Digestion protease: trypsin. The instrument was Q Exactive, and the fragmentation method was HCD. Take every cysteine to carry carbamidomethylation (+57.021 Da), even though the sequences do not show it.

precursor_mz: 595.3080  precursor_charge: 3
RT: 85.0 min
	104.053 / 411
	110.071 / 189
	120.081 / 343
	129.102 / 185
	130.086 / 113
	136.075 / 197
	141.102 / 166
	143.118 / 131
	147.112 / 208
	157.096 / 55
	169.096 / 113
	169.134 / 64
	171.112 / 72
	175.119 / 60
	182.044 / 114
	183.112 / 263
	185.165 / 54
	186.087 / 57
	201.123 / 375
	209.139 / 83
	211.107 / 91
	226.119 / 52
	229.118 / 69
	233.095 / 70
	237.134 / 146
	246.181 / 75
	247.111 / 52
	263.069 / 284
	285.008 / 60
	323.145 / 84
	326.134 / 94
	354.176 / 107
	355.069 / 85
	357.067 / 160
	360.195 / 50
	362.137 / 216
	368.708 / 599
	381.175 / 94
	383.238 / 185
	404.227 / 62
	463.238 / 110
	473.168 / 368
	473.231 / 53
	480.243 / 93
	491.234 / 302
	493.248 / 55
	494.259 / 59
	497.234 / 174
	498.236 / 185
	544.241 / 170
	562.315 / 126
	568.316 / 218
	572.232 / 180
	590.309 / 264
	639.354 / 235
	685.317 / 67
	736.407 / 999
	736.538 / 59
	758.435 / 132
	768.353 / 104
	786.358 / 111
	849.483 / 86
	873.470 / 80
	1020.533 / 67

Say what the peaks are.
147.112 -> y1, 246.181 -> y2, 383.238 -> y3, 568.316 -> y5, 639.354 -> y6, 736.407 -> y7, 368.708 -> y7(2+), 849.483 -> y8, 229.118 -> b2, 129.102 -> y1-18, 130.086 -> y1-17, 360.195 -> y7-17(2+), 211.107 -> b2-18, 326.134 -> b3-18, 473.168 -> b4-18, 572.232 -> b5-18, 685.317 -> b6-18, 786.358 -> b7-18, 201.123 -> a2, 141.102 -> internal-PA-28, 169.096 -> internal-PA, 186.087 -> internal-GQ, 209.139 -> internal-HV-28, 226.119 -> internal-PAG, 233.095 -> internal-TM, 237.134 -> internal-HV, 247.111 -> internal-M[Oxidation]V, 263.069 -> internal-DM[Oxidation], 323.145 -> internal-GQH, 354.176 -> internal-PAGQ, 362.137 -> internal-VDM[Oxidation], 491.234 -> internal-PAGQH, 104.053 -> immonium M, 110.071 -> immonium H

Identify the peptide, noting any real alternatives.
EVDM[Oxidation]VITMLPAGQHVK [high]